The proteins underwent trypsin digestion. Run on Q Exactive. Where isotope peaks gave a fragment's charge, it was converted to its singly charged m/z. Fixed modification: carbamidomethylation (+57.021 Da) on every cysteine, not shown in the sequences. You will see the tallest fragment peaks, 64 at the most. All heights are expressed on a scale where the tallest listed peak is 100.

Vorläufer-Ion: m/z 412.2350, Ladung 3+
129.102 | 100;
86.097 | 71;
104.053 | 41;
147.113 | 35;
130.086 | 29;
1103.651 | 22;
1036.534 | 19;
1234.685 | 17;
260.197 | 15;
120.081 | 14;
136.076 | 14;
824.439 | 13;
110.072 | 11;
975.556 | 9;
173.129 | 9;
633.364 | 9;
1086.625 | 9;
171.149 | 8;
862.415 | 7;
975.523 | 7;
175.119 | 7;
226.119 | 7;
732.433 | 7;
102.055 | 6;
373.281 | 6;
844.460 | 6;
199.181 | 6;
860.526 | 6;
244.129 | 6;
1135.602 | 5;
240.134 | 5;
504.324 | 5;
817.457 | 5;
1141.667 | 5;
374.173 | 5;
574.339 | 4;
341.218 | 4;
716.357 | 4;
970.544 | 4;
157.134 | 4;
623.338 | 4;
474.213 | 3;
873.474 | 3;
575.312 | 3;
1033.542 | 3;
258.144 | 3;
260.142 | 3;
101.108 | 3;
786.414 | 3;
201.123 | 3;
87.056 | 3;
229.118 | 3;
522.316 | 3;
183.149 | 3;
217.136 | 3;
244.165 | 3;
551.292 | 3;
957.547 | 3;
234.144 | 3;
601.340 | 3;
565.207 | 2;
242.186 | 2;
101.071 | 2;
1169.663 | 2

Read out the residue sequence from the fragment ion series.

Precursor m/z = 412.2350, charge = 3+, neutral mass = 1233.683 Da.

From the C-terminus, the y series, with water plus one proton (19.018) as its origin:
y1 147.113: +128.095 = K
y2 260.197: +113.084 = L/I
y3 373.281: +113.084 = L/I
y4 504.324: +131.043 = M
y5 633.364: +129.040 = E
y6 732.433: +99.069 = V
y7 860.526: +128.093 = K
y8 975.556: +115.030 = D
y9 1103.651: +128.095 = K
From: last y ion; to: whole peptide (MH+); difference: 131.04 = M

Take a proton (1.007) as the start and read the b series from the N-terminus:
b2 260.142: +259.135 = perhaps K + M (order unknown)
b ion 862.415: +602.273 = unidentified residues
The whole peptide (MH+ - H2O) lies 354.26 above the last b ion, matching unidentified residues

Match = MKDKVEMIIK, mass (calc.) = 1233.683 Da. Telling L from I takes more than these masses.

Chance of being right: 99%
Assignments: imm(L/I) = 86.097 | imm(K) = 101.108 | imm(E) = 102.055 | imm(M) = 104.053 | y1-H2O = 129.102 | y1-NH3 = 130.086 | y1 = 147.113 | internal VE-CO = 201.123 | internal VE = 229.118 | y2-H2O = 242.186 | internal KD = 244.129 | b2 = 260.142 | y2 = 260.197 | y3 = 373.281 | internal EMI = 374.173 | y4 = 504.324 | y5 = 633.364 | y6 = 732.433 | y7 = 860.526 | b7 = 862.415 | y8-H2O = 957.547 | y8 = 975.556 | y9-NH3 = 1086.625 | y9 = 1103.651 | precursor = 1234.685